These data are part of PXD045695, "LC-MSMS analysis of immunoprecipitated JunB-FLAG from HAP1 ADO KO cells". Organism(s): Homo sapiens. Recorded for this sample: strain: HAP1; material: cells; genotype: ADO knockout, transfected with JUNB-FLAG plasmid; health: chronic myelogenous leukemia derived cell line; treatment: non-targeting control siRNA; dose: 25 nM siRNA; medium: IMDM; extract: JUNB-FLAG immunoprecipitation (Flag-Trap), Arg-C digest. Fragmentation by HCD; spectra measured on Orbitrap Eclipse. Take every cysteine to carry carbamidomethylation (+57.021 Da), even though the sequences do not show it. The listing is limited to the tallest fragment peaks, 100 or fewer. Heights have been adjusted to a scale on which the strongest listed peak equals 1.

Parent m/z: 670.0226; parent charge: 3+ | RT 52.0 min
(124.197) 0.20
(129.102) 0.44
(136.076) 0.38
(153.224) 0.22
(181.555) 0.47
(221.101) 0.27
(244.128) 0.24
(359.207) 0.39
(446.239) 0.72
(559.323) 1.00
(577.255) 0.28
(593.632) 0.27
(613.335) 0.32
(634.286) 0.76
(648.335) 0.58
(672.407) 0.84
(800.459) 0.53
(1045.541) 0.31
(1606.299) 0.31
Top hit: AKDKITCDLYQLISPSR
Confidence: 90%
Modifications: only the fixed ones | Intensity explained: 49% | Bond coverage: 6 of 16 | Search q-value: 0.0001 | From protein: F-box only protein 46 (FBXO46, Q6PJ61) | Protein positions: 300-316 | Organism: Homo sapiens | Measured neutral mass: 2007.046 Da
Assignments:
359.207 → y3
446.239 → y4
559.323 → y5
672.407 → y6
800.459 → y7
1045.541 → b9
136.076 → imm. Y